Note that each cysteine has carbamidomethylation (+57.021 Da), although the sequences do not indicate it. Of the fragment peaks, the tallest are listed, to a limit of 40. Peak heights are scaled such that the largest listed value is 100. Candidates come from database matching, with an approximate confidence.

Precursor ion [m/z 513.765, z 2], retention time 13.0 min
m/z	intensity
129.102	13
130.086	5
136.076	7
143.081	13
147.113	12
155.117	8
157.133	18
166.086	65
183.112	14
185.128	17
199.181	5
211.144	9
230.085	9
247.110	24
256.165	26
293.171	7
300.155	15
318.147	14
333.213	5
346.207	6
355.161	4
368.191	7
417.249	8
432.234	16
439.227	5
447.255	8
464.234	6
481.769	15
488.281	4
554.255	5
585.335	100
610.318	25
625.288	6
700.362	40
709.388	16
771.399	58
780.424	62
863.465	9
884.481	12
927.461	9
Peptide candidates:
#1 VM[Oxidation]AVYNSVK (confidence 0.90)
Modified residues: oxidation on M2
Molecular formula: C45H75N11O14S
Calculated mass: 1025.5216 Da
Explained intensity: 37%
Cleavages seen: 7 of 8
Order taken from the database: S7-V8
Fragment matches: 129.102 [y1-H2O], 130.086 [y1-NH3], 136.076 [immonium Y], 147.113 [y1], 183.112 [b2-CH4SO], 247.110 [b2], 318.147 [b3], 333.213 [y3], 432.234 [y8-CH4SO++], 447.255 [y4], 464.234 [y8++], 481.769 [precursor-CH4SO++], 610.318 [y5], 709.388 [y6], 780.424 [y7], 863.465 [y8-CH4SO], 927.461 [y8]
Probable second peptide in the scan: AAIADPAAQAK [z=2] - 143.081 [b2], 256.165 [b3], 346.207 [y3], 488.281 [y5], 585.335 [y6], 700.362 [y7], 771.399 [y8], 884.481 [y9]

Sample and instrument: The proteins underwent trypsin digestion. Fragmentation technique: HCD.